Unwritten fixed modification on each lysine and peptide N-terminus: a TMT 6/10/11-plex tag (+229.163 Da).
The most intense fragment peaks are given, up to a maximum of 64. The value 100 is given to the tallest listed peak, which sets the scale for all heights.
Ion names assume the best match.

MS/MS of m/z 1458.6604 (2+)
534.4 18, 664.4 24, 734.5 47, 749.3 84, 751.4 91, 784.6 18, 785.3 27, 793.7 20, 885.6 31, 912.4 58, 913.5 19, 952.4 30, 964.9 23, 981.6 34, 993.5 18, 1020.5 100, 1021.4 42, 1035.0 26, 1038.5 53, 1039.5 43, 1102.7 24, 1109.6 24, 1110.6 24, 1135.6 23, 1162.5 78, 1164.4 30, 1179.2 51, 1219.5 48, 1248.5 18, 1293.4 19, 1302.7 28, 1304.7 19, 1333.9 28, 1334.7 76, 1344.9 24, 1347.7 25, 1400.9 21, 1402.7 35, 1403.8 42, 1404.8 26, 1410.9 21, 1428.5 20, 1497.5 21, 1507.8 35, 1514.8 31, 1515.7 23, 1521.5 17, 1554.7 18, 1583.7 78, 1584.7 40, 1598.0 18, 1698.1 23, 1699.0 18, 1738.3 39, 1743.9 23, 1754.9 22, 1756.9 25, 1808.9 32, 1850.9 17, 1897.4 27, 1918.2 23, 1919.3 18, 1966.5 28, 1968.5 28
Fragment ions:
mz,ion
751.4,y9
1038.5,y12 +SSL
1109.6,y13 +A
1514.8,y18
1583.7,y19 +S(-18.01)
1754.9,y22 +GGG
749.3,b7
912.4,b8 +Y
1162.5,b10 +SY
1219.5,b11 +G
1402.7,b14 +GGS(-18.01)
664.4,a6
1248.5,a12
1850.9,a20
913.5,b8 13C
1039.5,y12 13C
1515.7,y18 13C
1584.7,y19 13C
Peptide candidates:
1. GGGGSFGYSYGGGS(-18.01)GGGFSASSLGGGFGGGSR: 30%
2. another sequence or form: 70%
Observed mass: 2915.306 Da

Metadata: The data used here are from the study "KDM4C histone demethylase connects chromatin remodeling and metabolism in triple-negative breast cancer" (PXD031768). The sample originates from Homo sapiens. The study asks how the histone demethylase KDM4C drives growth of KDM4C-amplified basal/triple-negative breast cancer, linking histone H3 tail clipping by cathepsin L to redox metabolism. Sample conditions: extract: KDM4C chromatin immunoprecipitation (RIME). Proteolysis was carried out with trypsin. The spectra come from LTQ Orbitrap Velos, and fragmentation was by CID. Fragments were measured at unit resolution, so match them within 0.5 m/z.